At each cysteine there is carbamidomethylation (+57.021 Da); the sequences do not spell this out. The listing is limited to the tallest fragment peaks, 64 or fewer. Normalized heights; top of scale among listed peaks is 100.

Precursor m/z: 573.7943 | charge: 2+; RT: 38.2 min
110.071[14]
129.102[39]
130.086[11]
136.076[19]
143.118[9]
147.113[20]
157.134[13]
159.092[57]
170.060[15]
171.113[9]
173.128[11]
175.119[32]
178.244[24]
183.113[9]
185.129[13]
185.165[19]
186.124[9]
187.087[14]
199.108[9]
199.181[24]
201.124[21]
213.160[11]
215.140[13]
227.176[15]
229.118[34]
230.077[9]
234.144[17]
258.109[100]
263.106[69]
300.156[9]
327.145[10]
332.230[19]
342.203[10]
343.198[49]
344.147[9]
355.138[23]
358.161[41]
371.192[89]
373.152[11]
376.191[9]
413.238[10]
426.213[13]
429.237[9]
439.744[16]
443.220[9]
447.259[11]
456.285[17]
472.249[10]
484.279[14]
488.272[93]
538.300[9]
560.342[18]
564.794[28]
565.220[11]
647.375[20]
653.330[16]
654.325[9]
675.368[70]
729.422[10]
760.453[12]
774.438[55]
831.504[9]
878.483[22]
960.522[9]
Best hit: EGWVDLDGKK
Est. probability: 0.99
Error: +2.1 ppm
Share of listed intensity explained: 27%
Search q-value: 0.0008
Precursor neutral mass: 1145.574 Da
Fragment ions:
129.102 y1-H2O
130.086 y1-NH3
147.113 y1
159.092 W immonium
332.230 y3
344.147 int DLD
355.138 b3-H2O
373.152 b3
447.259 y4
472.249 y8-NH3++
560.342 y5
564.794 p-H2O++
675.368 y6
774.438 y7
960.522 y8

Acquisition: Origin (species): Moorella thermoacetica ATCC 39073. Sample conditions: strain: ATCC 39073. Digestion enzyme: trypsin. The peptide ions were fragmented by HCD; the mass spectrometer was Orbitrap Fusion Lumos.